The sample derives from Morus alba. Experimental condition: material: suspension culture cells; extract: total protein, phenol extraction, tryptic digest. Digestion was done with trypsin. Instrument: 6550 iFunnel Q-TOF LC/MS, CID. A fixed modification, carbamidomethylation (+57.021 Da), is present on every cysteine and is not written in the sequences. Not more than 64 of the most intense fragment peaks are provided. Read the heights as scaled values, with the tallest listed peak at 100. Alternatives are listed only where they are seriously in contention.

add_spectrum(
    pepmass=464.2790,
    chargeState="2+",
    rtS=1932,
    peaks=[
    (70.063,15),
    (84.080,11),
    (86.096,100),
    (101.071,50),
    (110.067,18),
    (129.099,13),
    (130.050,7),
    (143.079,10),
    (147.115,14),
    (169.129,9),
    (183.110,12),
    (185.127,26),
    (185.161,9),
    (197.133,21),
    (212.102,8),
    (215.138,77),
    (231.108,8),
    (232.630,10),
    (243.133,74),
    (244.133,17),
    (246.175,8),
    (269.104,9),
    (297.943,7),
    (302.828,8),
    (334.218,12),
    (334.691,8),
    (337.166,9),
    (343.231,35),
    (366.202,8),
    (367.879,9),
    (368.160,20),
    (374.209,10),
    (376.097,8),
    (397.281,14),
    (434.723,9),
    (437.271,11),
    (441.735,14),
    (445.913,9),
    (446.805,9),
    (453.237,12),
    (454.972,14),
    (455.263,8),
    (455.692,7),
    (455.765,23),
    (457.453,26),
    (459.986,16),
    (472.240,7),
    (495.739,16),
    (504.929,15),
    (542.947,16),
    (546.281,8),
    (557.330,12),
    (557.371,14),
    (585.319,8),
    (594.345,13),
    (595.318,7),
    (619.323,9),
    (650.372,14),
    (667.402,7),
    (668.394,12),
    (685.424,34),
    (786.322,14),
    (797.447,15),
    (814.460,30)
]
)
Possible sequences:
1. LEQTLPVK [99%]
Modified residues: none
Molecular formula: C42H74N10O13
Calculated monoisotopic mass: 926.5437 Da
Intensity explained: 50%
Bonds covered: 6 of 7
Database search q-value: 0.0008
Measured neutral mass: 926.543 Da
Order not shown by the fragments: P6-V7
Annotation:
70.063,imm(P)
84.080,imm(K-NH3)
86.096,imm(L/I)
101.071,imm(Q)
147.115,y1
215.138,a2
243.133,b2
343.231,y3
455.765,parent-NH3^2
472.240,b4
557.330,a5
557.371,y5
585.319,b5
667.402,y6-H2O
668.394,y6-NH3
685.424,y6
797.447,y7-NH3
814.460,y7